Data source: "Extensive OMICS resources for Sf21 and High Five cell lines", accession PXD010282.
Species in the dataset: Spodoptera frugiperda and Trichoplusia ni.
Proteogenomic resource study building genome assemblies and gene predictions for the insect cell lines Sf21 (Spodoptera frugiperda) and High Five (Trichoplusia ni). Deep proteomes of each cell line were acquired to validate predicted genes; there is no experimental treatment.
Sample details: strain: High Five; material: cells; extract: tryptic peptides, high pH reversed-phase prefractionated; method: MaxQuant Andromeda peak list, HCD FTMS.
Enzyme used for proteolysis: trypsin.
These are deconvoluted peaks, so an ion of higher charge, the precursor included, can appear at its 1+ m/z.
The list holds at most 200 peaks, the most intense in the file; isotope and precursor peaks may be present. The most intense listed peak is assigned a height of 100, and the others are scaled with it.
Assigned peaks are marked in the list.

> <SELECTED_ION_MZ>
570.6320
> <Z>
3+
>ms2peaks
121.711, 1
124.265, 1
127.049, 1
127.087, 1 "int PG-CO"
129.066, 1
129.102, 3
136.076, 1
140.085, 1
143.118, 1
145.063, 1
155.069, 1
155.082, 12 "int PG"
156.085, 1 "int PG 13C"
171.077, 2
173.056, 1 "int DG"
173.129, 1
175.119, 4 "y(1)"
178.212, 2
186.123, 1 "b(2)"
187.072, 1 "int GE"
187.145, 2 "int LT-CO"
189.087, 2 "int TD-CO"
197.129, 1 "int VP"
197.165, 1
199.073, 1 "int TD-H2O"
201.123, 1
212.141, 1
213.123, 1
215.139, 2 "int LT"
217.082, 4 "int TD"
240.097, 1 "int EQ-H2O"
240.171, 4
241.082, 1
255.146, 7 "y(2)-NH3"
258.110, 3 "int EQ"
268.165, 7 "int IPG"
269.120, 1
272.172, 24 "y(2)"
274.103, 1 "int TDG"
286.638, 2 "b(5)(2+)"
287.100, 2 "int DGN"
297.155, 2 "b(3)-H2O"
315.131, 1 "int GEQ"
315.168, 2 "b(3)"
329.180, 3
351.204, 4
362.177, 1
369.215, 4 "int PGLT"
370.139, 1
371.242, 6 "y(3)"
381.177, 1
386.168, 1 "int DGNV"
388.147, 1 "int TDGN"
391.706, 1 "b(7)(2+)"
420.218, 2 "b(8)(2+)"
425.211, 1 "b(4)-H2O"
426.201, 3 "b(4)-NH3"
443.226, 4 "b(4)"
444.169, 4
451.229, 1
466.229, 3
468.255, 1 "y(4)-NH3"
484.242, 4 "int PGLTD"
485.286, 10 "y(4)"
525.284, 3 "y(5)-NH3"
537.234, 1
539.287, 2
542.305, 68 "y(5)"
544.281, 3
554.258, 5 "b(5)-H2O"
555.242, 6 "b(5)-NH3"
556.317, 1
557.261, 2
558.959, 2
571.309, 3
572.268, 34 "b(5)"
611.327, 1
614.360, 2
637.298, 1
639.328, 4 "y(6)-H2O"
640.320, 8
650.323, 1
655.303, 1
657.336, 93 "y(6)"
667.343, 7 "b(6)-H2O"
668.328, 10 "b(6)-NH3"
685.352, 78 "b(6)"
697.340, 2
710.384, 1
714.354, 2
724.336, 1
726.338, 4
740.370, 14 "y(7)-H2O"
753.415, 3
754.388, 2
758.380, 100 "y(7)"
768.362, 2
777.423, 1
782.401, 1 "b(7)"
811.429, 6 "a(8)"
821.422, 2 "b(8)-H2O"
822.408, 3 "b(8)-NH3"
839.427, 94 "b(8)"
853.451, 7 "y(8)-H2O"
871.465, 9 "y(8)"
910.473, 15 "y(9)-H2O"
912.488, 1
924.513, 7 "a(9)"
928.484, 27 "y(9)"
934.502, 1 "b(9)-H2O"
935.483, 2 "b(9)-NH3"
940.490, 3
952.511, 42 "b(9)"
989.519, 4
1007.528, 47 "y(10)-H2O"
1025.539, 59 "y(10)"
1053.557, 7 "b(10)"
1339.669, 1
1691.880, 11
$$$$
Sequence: KGEQEIPGLTDGNVPR, 99%
Mods: none
Molecular formula: C72H120N22O26
Monoisotopic mass: 1708.8744 Da
Share of listed intensity explained: 90%
Backbone bonds with an ion: 14 of 15
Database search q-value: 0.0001
Observed mass: 1708.874 Da
Order taken from the database: K1-G2